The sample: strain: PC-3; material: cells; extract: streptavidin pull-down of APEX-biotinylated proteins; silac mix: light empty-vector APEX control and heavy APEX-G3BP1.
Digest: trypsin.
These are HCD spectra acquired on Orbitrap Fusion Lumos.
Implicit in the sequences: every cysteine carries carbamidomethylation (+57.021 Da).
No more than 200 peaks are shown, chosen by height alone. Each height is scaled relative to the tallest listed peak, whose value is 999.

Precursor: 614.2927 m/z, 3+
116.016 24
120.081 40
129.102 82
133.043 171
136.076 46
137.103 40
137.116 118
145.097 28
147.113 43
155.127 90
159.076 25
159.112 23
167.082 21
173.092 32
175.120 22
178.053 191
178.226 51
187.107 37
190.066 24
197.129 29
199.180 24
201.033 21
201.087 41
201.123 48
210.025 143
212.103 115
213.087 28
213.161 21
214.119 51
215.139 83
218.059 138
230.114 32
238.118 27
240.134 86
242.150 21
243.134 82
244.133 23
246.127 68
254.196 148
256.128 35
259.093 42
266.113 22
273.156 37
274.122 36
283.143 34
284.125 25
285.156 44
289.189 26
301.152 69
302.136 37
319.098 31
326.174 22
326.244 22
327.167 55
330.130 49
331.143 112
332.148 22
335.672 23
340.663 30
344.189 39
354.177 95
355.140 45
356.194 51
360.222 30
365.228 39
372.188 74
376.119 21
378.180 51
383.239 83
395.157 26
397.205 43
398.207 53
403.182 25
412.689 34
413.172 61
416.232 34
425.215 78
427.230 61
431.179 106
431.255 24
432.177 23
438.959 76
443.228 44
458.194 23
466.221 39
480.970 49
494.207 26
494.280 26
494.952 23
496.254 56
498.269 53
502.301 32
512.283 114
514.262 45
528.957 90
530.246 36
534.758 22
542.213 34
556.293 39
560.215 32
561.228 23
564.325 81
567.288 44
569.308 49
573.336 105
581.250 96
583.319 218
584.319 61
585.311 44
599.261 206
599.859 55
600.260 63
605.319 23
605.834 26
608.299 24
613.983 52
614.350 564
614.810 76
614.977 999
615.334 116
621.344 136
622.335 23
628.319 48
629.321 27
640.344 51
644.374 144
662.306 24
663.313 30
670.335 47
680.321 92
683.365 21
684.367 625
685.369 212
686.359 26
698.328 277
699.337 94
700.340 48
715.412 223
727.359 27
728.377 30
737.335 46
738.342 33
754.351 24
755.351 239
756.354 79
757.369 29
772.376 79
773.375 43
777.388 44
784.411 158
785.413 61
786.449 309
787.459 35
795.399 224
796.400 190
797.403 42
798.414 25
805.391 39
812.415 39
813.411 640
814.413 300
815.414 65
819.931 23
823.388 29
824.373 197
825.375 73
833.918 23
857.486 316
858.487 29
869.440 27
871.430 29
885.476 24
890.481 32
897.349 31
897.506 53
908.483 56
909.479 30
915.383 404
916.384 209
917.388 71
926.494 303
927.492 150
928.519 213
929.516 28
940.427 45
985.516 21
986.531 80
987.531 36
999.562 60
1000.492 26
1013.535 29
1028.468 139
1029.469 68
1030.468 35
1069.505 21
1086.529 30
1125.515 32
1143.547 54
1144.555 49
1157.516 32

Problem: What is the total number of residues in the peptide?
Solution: 16 residues in total.

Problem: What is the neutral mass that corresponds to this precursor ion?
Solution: Taking the proton mass 1.00728 off the m/z and then multiplying by 3 gives 1839.856 Da.

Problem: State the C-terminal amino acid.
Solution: Lysine, i.e. K.

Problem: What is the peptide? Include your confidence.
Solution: K[Label:13C(6)15N(2)]MEDSVGCLETAEEVK[Label:13C(6)15N(2)] - confident, 99%

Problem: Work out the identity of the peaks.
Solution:
m/z 133.043: imm(C(cam))
m/z 137.116: y1-H2O
m/z 145.097: int. TA-CO
m/z 155.127: y1
m/z 159.112: int. SV-CO
m/z 173.092: int. TA
m/z 187.107: int. SV
m/z 190.066: int. GC-CO
m/z 201.087: int. AE
m/z 215.139: int. LE-CO
m/z 218.059: int. GC
m/z 243.134: int. LE
m/z 246.127: int. CL-CO
m/z 254.196: y2
m/z 259.093: int. EE
m/z 274.122: int. CL
m/z 284.125: int. DSV-H2O
m/z 302.136: int. DSV
m/z 330.130: int. AEE
m/z 331.143: int. GCL
m/z 332.148: int. GCL M+1
m/z 340.663: b6-H2O++
m/z 365.228: y3-H2O
m/z 376.119: int. MED
m/z 378.180: b7++
m/z 383.239: y3
m/z 397.205: b3
m/z 398.207: y7-H2O++
m/z 431.179: int. EDSV
m/z 458.194: b8++
m/z 512.283: y4
m/z 534.758: y9-H2O++
m/z 581.250: b5-H2O
m/z 583.319: y5
m/z 584.319: y5 M+1
m/z 599.261: b5
m/z 600.260: b5 M+1
m/z 670.335: a6
m/z 680.321: b6-H2O
m/z 684.367: y6
m/z 685.369: y6 M+1
m/z 698.328: b6
m/z 699.337: b6 M+1
m/z 700.340: b6 M+2
m/z 727.359: a7
m/z 737.335: b7-H2O
m/z 738.342: b7-H2O M+1
m/z 755.351: b7
m/z 756.354: b7 M+1
m/z 795.399: y7-H2O
m/z 796.400: y7-H2O M+1
m/z 797.403: y7-H2O M+2
m/z 798.414: y7-H2O M+3
m/z 813.411: y7
m/z 814.413: y7 M+1
m/z 815.414: y7 M+2
m/z 908.483: y8-H2O
m/z 909.479: y8-H2O M+1
m/z 915.383: b8
m/z 916.384: b8 M+1
m/z 917.388: b8 M+2
m/z 926.494: y8
m/z 927.492: y8 M+1
m/z 1028.468: b9
m/z 1029.469: b9 M+1
m/z 1030.468: b9 M+2
m/z 1069.505: y9-NH3
m/z 1086.529: y9
m/z 1143.547: y10
m/z 1144.555: y10 M+1
m/z 1157.516: b10

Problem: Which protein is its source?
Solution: Myosin-9 (MYH9, P35579), residues 1372 to 1387.

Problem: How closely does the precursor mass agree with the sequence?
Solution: The computed m/z is 614.2928; the error is therefore -0.1 ppm.

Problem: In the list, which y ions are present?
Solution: y1, y2, y3, y4, y5, y6, y7, y8, y9 and y10.

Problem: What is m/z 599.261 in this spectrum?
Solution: The peak at m/z 599.261 belongs to b5, i.e. the first 5 residues (KMEDS), charge 1+.